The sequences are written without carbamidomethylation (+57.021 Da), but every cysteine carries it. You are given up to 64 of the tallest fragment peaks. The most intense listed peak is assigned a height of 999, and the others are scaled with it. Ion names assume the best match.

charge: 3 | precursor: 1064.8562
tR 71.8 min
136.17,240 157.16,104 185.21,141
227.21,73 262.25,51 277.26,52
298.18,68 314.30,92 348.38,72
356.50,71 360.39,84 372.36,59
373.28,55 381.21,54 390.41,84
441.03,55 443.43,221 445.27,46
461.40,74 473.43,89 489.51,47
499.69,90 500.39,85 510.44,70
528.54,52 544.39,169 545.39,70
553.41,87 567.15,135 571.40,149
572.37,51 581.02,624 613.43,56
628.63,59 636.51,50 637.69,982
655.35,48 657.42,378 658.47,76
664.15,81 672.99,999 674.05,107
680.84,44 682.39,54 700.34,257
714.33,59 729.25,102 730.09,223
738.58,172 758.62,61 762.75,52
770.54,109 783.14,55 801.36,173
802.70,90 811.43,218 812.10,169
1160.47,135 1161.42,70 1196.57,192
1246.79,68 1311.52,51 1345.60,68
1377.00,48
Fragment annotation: {"y2 +DK": 262.25, "y3 +Q": 390.41, "y4 +V": 489.51, "y5 +F": 636.51, "y9(2+)": 528.54, "y15(2+)": 811.43, "y22(2+)": 1196.57, "y23(2+) +T": 1246.79, "y24(2+) +E": 1311.52, "b2 +SP": 185.21, "b3 +E": 314.30, "b4 +E": 443.43, "b5 +G": 500.39, "b6 +A": 571.40, "b7 +E": 700.34, "b8 +T": 801.36, "b11 +PVY": 1160.47, "b11(2+)": 581.02, "b12(2+) +L": 637.69, "b13(2+) +A": 672.99, "y3-18": 372.36, "y15-18(2+)": 802.70, "b6-18": 553.41, "b7-18": 682.39, "a2": 157.16, "imm. Y": 136.17, "b6 iso1": 572.37, "b11 iso1": 1161.42}
Best hit: SPEEGAETPVYLALLPPDAEGPHGQFVQDK via the M+1 peak
Confidence: 85%
Modifications: none
Elemental formula: C143H215N35O48
Calculated monoisotopic mass: 3190.5459 Da
Precursor neutral mass: 3191.547 Da (M+1 peak)
Residues whose order the peaks leave open: S1-P2, P9-Y11, P16-G21, P22-Q25, D29-K30

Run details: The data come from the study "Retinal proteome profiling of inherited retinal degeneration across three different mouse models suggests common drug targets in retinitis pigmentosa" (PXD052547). Material from Mus musculus was analysed. Recorded for this sample: material: retina; genotype: RhoP23H/WT heterozygous; health: retinitis pigmentosa model (autosomal dominant). Digestion: trypsin. Acquisition: HCD on Orbitrap Fusion Lumos. Fragment m/z values are accurate only to about 0.5.